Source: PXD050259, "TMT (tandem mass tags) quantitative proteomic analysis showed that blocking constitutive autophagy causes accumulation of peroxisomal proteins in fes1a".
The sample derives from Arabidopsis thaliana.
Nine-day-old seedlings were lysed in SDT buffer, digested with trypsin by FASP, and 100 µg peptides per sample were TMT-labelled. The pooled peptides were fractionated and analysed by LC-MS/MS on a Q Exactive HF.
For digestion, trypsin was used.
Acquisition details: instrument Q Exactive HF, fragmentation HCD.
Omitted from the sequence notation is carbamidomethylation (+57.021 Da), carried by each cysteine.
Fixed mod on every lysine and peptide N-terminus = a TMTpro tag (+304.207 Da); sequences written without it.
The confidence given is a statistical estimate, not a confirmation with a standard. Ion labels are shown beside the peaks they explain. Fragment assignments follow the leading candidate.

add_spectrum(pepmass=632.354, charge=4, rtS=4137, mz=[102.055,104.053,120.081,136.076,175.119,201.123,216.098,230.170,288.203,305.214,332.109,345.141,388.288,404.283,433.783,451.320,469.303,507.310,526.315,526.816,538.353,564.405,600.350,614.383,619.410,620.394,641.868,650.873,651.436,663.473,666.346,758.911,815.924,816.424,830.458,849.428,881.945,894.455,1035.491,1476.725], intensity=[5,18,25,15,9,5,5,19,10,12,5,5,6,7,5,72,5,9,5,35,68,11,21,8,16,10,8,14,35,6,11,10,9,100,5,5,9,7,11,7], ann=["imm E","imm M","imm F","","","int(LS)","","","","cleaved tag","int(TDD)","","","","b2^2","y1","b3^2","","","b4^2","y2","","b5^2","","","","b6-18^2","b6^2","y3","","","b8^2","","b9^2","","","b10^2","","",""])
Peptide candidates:
#1 KEADFTTDDMILSK: secure
Formula: C93[13C]21H187N19[15N]6O35S
Theoretical neutral mass: 2525.3869 Da
Share of listed intensity explained: 70%
Measured neutral mass: 2525.387 Da
Order not fixed by the main ion series: K1-E2, T7-D8